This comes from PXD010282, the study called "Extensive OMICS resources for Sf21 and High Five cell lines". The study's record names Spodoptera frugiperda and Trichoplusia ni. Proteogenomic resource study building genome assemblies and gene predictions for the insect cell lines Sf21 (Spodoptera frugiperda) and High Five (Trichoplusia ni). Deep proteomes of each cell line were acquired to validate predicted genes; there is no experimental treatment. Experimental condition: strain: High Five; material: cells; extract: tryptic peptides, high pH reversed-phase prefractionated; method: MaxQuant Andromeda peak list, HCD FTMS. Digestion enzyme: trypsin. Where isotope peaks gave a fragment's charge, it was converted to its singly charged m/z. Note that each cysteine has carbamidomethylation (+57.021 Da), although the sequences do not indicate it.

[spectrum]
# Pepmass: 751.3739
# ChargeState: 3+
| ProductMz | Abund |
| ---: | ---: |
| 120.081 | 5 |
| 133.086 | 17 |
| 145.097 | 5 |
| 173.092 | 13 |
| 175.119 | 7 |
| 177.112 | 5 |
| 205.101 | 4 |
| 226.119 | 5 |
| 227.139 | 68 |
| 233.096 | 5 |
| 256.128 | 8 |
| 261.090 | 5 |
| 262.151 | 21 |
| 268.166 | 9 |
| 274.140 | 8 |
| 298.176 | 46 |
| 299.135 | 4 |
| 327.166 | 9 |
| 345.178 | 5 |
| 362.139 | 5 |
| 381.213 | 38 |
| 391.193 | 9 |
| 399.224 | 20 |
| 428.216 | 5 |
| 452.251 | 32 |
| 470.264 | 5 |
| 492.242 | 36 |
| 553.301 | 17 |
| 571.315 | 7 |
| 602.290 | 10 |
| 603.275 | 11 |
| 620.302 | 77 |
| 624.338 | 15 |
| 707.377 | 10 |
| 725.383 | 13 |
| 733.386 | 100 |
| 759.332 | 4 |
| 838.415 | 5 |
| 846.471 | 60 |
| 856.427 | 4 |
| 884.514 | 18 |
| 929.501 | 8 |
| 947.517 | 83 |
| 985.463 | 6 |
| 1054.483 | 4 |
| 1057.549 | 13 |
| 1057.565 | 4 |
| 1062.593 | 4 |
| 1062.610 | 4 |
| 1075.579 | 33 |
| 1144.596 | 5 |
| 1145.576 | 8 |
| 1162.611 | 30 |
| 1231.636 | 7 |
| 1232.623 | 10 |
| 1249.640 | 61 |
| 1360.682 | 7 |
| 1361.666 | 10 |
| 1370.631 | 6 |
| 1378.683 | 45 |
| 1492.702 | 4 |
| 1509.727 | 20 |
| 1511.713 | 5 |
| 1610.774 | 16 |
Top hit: (ac)-ALATATATMESSQTLIQTESR
Conf.: near certain, 99%
PTMs: acetylation on the N-terminus; Precursor mass error: -0.1 ppm; Protein match: LIM domain and actin-binding protein 1 isoform X1 (LOC113496135, A0A7E5VRU4); Position in protein: 43-63; Taxon: Trichoplusia ni; Neutral mass: 2251.100 Da
Labelled peaks: 733.39 (y6) | 947.52 (y8) | 620.30 (y5) | 227.14 (b2) | 1249.64 (y11) | 846.47 (y7) | 298.18 (b3) | 1378.68 (y12) | 381.21 (b4-H2O) | 492.24 (y4) | 1075.58 (y9) | 452.25 (b5-H2O) | 1162.61 (y10) | 262.15 (y2) | 399.22 (b4) | 1509.73 (y13) | 553.30 (b6-H2O) | 1610.77 (y14) | 624.34 (b7-H2O) | 173.09 (int AT) | 725.38 (b8-H2O) | 603.28 (y5-NH3) | 1361.67 (y12-NH3) | 1232.62 (y11-NH3) | 602.29 (y5-H2O) | 391.19 (y3) | 256.13 (int TAT-H2O) | 929.50 (y8-H2O) | 1145.58 (y10-NH3) | 274.14 (int TAT) | 1231.64 (y11-H2O) | 1360.68 (y12-H2O) | 175.12 (y1) | 571.32 (b6) | 985.46 (b10-H2O) | 470.26 (b5) | 233.10 (int TM) | 261.09 (int ME) | 1144.60 (y10-H2O) | 345.18 (int ATAT) | 362.14 (int TME) | 145.10 (int AT-CO) | 856.43 (b9-H2O) | 205.10 (int TM-CO) | 1492.70 (y13-NH3) | 1057.57 (y9-H2O)